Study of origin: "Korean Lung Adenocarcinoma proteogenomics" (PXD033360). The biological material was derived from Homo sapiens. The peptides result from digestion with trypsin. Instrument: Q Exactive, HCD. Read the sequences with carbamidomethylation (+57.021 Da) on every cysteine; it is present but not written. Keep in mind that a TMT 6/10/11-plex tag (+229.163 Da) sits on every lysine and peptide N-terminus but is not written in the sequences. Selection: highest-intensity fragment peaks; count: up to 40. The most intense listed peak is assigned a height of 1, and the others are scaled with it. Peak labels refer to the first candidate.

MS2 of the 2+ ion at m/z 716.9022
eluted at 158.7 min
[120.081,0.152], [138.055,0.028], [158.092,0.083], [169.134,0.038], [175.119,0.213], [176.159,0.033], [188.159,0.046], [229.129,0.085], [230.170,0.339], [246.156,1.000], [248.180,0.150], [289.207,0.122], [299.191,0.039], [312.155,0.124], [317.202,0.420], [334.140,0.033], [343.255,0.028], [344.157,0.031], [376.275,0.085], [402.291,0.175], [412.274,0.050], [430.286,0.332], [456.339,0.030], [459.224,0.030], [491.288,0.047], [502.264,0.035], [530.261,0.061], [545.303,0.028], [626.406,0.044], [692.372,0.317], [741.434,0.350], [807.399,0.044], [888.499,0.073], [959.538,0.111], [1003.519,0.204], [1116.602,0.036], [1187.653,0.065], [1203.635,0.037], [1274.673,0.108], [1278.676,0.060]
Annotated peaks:
mz,ion
120.081,immonium F
158.092,y1-NH3
175.119,y1
229.129,y2-NH3
230.170,intact tag
246.156,y2
289.207,a1
312.155,int PVD
317.202,b1
334.140,int DFA
344.157,y3-NH3
402.291,a2
412.274,b2-H2O
430.286,b2
459.224,int PVDF
502.264,y9++
530.261,int PVDFA
545.303,y5
626.406,b4
692.372,y6
741.434,b5
807.399,y7
888.499,b6
959.538,b7
1003.519,y9
1116.602,y10
1187.653,b9
Likeliest peptide: SLPVDFAIDAR, confident
Modifications: only the fixed ones
Theoretical neutral mass: 1431.7925 Da
Precursor mass error: -1.8 ppm
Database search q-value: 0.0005
From protein: Filamin-B (FLNB, O75369)
Protein positions: 1535-1545
Organism: Homo sapiens
Precursor neutral mass: 1431.790 Da
Cleavage: one end was not made by the enzyme
Order not fixed by the main ion series: P3-V4, I8-D9